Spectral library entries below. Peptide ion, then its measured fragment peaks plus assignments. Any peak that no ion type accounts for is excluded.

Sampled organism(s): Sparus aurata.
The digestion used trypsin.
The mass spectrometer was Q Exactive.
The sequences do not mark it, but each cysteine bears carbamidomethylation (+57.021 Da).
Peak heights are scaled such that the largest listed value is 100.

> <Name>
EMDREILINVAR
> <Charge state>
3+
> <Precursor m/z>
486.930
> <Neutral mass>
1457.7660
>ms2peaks
158.0921:31 (y1-NH3)
175.1186:41 (y1)
229.1290:21 (y2-NH3)
345.2234:33 (y3)
459.2661:100 (y4)
514.2064:25 (b4-H2O)
572.3502:86 (y5)
643.2469:35 (b5-H2O)
661.2570:43 (b5)
685.4327:29 (y6)
756.3325:65 (b6-H2O)
774.3445:23 (b6)
869.4152:27 (b7-H2O)
887.4245:29 (b7)
Est. probability: 99%

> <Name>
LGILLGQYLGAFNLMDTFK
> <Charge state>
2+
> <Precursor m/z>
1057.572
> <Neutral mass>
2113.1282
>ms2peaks
227.1755:19 (int. IL)
284.1970:100 (b3)
299.1710:18 (int. LGQ)
369.2861:23 (a4)
395.2293:14 (y3)
397.2812:52 (b4)
641.2949:20 (y5)
1015.4879:27 (y8)
1143.5487:75 (y10)
1256.6293:53 (y11)
1419.7030:32 (y12)
1604.7775:42 (y14)
1605.7822:51 (y14 13C)
Est. probability: 99%

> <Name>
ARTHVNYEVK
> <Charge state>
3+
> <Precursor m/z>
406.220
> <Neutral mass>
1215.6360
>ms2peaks
87.0562:7 (immonium N)
102.0557:21 (immonium E)
110.0718:49 (immonium H)
129.1028:100 (y1-H2O)
130.0867:59 (y1-NH3)
136.0758:35 (immonium Y)
147.1133:57 (y1)
211.1198:7 (b2-NH3)
246.1812:14 (y2)
329.1944:8 (b3)
340.1863:43 (b6++)
357.2144:6 (y3-H2O)
421.7172:21 (b7++)
438.2576:13 (a4)
466.2530:43 (b4)
477.2321:9 (b8-H2O++)
652.3338:13 (y5)
Est. probability: 99%